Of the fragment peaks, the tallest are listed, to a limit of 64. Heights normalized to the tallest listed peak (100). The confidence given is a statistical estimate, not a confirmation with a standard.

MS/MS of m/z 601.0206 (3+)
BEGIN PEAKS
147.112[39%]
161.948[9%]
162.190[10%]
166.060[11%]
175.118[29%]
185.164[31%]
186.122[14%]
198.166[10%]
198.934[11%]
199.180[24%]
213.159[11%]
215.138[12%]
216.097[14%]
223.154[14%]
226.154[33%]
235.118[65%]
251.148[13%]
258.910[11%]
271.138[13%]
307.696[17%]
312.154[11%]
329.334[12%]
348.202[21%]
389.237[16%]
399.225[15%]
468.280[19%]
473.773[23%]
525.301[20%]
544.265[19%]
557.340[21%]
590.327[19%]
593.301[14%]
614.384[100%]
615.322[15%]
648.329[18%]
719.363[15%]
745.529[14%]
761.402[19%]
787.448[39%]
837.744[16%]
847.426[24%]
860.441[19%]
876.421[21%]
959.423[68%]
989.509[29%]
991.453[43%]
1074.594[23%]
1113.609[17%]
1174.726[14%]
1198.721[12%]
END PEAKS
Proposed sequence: KVPHIIEEQIPKIEK
Est. probability: 99%
Next best: -
Modifications: none | Chemical formula: C83H141N21O23 | Calculated mass: 1800.0509 Da | Share of listed intensity explained: 32% | Bond coverage: 7 of 14 | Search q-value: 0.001 | Protein match: N-acetylmuramic acid 6-phosphate etherase (murQ, A5FAF8) | Location: 35-49 | Observed mass: 1800.040 Da | Order not fixed by the main ion series: K1-V2, P3-I6, P11-K12, I13-E14
Interpreted peaks: 147.112 y1 | 307.696 y5(2+) | 348.202 int(PHI) | 389.237 y3 | 468.280 int(PKIE) | 473.773 b8(2+) | 525.301 y13(3+) | 590.327 int(PHIIE) | 614.384 y5 | 787.448 y13(2+) | 1074.594 b9 | 1113.609 y9

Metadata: Organism of origin: Flavobacterium johnsoniae UW101. The protease here was trypsin. Measurements were performed with Orbitrap Fusion Lumos as the instrument.